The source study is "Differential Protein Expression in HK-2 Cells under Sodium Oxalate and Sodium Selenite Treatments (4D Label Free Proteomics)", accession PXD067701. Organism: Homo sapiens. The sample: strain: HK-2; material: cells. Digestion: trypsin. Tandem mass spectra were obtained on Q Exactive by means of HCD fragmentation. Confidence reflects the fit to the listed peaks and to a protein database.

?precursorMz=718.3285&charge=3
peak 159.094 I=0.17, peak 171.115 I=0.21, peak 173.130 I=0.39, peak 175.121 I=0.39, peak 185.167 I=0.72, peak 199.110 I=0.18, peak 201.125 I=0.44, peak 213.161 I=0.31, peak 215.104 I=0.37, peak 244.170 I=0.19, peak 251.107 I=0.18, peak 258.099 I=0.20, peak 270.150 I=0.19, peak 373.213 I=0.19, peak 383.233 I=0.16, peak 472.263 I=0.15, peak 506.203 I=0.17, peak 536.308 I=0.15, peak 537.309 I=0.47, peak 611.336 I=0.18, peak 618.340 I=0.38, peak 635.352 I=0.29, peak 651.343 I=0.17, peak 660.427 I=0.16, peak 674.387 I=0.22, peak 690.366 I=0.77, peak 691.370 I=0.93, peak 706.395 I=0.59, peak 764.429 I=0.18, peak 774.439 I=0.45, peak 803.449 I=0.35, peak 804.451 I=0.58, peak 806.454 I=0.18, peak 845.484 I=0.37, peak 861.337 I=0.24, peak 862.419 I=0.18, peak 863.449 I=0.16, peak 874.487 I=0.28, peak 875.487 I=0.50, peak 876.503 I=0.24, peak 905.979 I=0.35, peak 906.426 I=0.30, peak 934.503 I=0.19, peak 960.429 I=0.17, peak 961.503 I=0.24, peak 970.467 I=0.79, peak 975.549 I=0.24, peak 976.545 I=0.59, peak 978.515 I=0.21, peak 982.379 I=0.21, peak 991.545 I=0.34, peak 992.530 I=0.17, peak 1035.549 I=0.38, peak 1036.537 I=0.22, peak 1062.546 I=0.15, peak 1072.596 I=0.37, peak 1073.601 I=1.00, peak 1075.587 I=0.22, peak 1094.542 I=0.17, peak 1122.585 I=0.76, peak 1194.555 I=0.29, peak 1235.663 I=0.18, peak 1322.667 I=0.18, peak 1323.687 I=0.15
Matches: {"TSWSPC[Carbamidomethyl]PDC[Carbamidomethyl]AGEVAEFLAR": "75%", "anything else": "25%"}
Measured neutral mass: 2151.964 Da
Fragment assignments:
y1: 175.121
y5: 635.352
y6: 706.395
y8: 934.503
y10: 1062.546
W immonium: 159.094